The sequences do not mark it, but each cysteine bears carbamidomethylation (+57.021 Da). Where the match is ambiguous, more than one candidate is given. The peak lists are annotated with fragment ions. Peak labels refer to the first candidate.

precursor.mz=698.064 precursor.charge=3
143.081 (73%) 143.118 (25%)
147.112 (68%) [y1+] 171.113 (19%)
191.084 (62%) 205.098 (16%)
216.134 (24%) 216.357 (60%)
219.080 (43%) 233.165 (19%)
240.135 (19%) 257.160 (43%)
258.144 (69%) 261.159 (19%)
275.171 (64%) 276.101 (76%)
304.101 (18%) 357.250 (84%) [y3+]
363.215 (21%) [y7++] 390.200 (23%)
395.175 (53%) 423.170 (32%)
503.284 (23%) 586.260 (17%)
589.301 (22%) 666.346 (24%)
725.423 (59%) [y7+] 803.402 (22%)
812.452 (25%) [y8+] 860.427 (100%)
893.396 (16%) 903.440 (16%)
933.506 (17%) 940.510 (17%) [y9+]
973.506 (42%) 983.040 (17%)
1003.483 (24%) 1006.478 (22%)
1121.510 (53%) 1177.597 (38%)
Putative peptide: KVNEIRDILAQSPAAEPLK [high]
PTMs: none
Molecular formula: C92H158N26O29
Monoisotopic mass: 2091.1688 Da
Explained intensity: 19%
Cleavages seen: 5 of 18
Protein's organism: Bos taurus
Neutral mass: 2091.170 Da
Probable co-eluting peptide: SMGFIGHYLDQK [z=2] - b2+ at 219.080, y2+ at 275.171, b3+ at 276.101, y3+ at 390.200, b4+ at 423.170, y4+ at 503.284, y5+ at 666.346, y6+ at 803.402, y7+ at 860.427, b8+ at 893.396, y8+ at 973.506, b9+ at 1006.478, b10+ at 1121.510, y10+ at 1177.597

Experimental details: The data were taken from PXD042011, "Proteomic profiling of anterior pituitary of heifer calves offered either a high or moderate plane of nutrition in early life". Taxonomy: Bos taurus. The sample: material: anterior pituitary; time: 21 weeks of age. The sample was digested using trypsin. Mass spectrometer: Q Exactive HF. Fragmentation method: HCD.